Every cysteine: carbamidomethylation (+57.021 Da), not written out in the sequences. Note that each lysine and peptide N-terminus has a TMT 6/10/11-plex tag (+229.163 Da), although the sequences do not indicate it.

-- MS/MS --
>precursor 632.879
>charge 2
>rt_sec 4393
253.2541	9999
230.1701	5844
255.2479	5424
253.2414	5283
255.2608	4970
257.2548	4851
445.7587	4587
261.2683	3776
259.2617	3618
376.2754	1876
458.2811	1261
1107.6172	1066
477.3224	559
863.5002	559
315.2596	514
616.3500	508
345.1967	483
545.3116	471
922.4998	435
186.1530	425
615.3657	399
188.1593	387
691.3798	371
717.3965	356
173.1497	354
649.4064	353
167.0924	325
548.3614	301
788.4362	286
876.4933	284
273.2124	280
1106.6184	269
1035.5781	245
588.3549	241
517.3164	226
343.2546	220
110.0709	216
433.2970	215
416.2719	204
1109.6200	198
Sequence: IDSATATK
ID confidence: fairly high
Chemical formula: C49[13C]8H99N11[15N]2O18
Monoisotopic mass: 1263.7440 Da
Explained intensity: 22%
Backbone bonds with an ion: 7 of 7
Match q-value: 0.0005
Precursor neutral mass: 1263.743 Da
Identified fragments: 376.2754: y1 | 477.3224: y2 | 548.3614: y3 | 649.4064: y4 | 922.4998: y7 | 343.2546: b1 | 458.2811: b2 | 545.3116: b3 | 616.3500: b4 | 717.3965: b5 | 788.4362: b6 | 315.2596: a1 | 517.3164: a3 | 588.3549: a4 | 230.1701: intact tag

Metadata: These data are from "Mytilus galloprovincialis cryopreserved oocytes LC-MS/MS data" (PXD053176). The material is from Mytilus galloprovincialis. Sample details: material: oocytes; multiplexed conditions: seawater control, DMSO 1.5 M, ethylene glycol 1.5 M, each cryoprotectant with flash freezing or monitored slow freezing; fraction: 4. Proteins were digested with trypsin. For these measurements the instrument was LTQ Orbitrap Elite.